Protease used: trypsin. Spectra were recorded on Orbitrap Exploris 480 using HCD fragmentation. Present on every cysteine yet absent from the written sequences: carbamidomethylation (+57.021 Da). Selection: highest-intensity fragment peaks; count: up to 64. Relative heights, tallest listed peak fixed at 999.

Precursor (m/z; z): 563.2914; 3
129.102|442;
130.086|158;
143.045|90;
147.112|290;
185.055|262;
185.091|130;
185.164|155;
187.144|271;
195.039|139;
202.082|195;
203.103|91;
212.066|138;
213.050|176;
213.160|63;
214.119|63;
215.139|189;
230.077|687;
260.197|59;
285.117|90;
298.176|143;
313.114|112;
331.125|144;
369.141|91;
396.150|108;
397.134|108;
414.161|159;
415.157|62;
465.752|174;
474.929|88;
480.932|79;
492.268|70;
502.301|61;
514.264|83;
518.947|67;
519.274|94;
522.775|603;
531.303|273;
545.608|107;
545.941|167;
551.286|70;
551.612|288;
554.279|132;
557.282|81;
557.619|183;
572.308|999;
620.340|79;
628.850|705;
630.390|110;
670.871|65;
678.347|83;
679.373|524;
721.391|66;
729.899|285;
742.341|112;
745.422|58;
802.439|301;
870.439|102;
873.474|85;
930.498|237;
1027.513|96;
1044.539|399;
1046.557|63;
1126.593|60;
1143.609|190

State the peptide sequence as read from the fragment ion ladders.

The precursor ion (m/z 563.2914, charge 3+) has a neutral mass of 1686.852 Da.

The y ions, taken from the C-terminus, build up from water plus a proton (19.018):
y1 147.112: +128.094 = K
y2 260.197: +113.085 = L/I
y4 502.301: +242.104 = a gap consistent with N + Q
y5 630.390: +128.089 = K
y6 745.422: +115.032 = D
y7 802.439: +57.017 = G
y8 873.474: +71.035 = A
y9 930.498: +57.024 = G
y10 1044.539: +114.041 = N
y11 1143.609: +99.070 = V
Beyond the last y ion, up to the whole peptide (MH+): 544.25 = an unassigned stretch

b fragments, read from the N-terminus, starting with one proton (1.007):
b2 230.077: +229.070 = a gap consistent with D + N
b3 331.125: +101.048 = T

Between the cleavages of b 331.125 and y 1143.609, by the precursor mass: 214.13 = a gap consistent with L/I + T

These steps get as far as {229.070}T{214.13}VNGAGDK{242.104}LK, leaving the gaps open. L is written for L/I.

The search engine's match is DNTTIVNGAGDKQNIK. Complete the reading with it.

DN weighs 229.070, for the gap of 229.070.
TI weighs 214.132, for the gap of 214.13.
QN weighs 242.102, for the gap of 242.104.
Calculated mass 1686.854 Da; observed 1686.852 Da.

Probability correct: 0.99
Fragment ions: [(147.11, "y1"), (260.20, "y2"), (502.30, "y4"), (630.39, "y5"), (745.42, "y6"), (802.44, "y7"), (873.47, "y8"), (930.50, "y9"), (465.75, "y9++"), (1044.54, "y10"), (522.78, "y10++"), (1143.61, "y11"), (572.31, "y11++"), (628.85, "y12++"), (679.37, "y13++"), (729.90, "y14++"), (230.08, "b2"), (331.13, "b3"), (129.10, "y1-H2O"), (130.09, "y1-NH3"), (1027.51, "y10-NH3"), (514.26, "y10-NH3++"), (620.34, "y12-NH3++"), (721.39, "y14-NH3++"), (212.07, "b2-H2O"), (213.05, "b2-NH3"), (313.11, "b3-H2O"), (414.16, "b4-H2O"), (202.08, "a2"), (557.28, "precursor-H2O+++"), (557.62, "precursor-NH3+++"), (185.09, "int(TT-H2O)"), (185.16, "int(IV-CO)"), (187.14, "int(TI-CO)"), (203.10, "int(TT)"), (213.16, "int(IV)"), (214.12, "int(VN)"), (215.14, "int(TI)")]